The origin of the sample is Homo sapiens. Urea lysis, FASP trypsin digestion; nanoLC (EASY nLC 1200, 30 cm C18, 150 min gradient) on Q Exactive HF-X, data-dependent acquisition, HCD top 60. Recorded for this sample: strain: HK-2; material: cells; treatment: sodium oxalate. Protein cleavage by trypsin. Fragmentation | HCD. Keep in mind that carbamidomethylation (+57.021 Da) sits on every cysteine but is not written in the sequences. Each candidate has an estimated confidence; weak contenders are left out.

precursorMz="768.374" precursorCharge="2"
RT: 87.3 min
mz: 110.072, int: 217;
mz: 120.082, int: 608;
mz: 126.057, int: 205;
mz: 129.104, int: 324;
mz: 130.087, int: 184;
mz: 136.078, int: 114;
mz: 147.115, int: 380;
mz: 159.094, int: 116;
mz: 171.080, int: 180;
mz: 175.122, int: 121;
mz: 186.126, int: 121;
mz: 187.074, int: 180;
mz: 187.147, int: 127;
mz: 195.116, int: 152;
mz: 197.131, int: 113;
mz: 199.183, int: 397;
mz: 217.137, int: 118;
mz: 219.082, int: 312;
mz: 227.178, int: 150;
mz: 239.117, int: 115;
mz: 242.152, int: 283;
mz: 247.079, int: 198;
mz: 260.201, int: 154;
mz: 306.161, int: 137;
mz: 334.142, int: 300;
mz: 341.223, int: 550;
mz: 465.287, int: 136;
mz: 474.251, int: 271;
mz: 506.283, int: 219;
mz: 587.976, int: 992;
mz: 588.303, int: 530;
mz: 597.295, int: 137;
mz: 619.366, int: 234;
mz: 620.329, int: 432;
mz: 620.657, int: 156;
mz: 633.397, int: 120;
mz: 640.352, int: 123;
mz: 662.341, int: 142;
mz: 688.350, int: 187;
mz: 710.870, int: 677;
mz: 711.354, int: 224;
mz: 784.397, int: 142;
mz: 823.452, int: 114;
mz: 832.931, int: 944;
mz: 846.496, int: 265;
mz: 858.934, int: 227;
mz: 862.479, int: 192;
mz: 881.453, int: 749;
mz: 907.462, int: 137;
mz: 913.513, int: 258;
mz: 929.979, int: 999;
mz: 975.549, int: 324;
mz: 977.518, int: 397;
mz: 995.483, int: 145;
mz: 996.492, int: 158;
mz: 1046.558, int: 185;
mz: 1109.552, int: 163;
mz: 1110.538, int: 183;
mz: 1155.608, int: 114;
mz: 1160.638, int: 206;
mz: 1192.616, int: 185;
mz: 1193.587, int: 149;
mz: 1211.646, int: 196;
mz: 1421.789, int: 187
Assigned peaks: 710.870 y12 2+; 975.549 y8; 219.082 a2; 846.496 y7; 619.366 y5; 506.283 y4; 1160.638 y10; 247.079 b2; 1046.558 y9; 306.161 y2; 175.122 y1
Putative peptide: DMENAENILTVMR
ID confidence: 90%
PTMs: none | Formula: C62H106N18O23S2 | Backbone bonds with an ion: 10 of 12 | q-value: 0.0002 | Protein's organism: Homo sapiens | Stretches of unproven order: N7-I8, T10-V11